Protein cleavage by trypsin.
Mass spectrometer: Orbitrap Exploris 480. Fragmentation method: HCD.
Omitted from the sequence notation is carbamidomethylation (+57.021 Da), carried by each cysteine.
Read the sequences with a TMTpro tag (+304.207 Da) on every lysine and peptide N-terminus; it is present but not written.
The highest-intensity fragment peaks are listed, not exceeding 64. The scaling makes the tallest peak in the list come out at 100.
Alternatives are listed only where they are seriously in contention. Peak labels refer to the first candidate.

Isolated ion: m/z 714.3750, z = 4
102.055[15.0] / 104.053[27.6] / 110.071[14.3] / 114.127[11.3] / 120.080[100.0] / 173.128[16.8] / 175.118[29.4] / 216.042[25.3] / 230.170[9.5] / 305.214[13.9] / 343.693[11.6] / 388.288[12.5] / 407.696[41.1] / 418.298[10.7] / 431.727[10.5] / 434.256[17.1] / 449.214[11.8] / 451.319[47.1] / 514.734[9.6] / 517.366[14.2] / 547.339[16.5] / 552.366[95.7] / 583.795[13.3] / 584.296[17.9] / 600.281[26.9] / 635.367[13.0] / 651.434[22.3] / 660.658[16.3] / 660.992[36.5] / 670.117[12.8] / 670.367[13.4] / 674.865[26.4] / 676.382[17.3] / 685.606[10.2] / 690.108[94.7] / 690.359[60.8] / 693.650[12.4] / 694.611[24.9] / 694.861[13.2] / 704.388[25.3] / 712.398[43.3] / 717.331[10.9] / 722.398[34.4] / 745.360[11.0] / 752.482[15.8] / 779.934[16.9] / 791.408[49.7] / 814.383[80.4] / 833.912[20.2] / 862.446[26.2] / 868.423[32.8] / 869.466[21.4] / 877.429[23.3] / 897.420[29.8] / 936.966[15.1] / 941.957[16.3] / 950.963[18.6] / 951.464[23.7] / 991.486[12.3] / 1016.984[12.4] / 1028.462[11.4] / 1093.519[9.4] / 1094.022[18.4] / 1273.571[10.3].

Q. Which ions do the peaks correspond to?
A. y1 +K = 451.319; y2 +T = 552.366; y3 +V = 651.434; y4 +T = 752.482; b1 +E = 434.256; b2 +I = 547.339; b3 +E = 676.382; b4 +D = 791.408; b5 +A = 862.446; b6 +E = 991.486; b7 2+ +K = 712.398; b8 2+ +Y(ph) = 833.912; b9 2+ +S = 877.429; b10 2+ +F = 950.963; b9-H2O 2+ = 868.423; b10-H2O 2+ = 941.957; b13-H2O 2+ = 1093.519; immonium E = 102.055; immonium M = 104.053; immonium F = 120.080; immonium Y(ph) = 216.042; intact tag = 305.214; b10 2+ 13C = 951.464; b13-H2O 2+ 13C = 1094.022

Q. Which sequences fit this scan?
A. EIEDAEKY(ph)SFMATVTK
Match probability: 0.99

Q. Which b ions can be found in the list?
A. b1, b2, b3, b4, b5, b6, b7, b8, b9 and b10.

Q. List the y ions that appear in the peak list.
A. y1, y2, y3 and y4.

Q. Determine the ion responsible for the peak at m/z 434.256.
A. mz=434.256; ion=b1; description=the first residue (E), charge 1+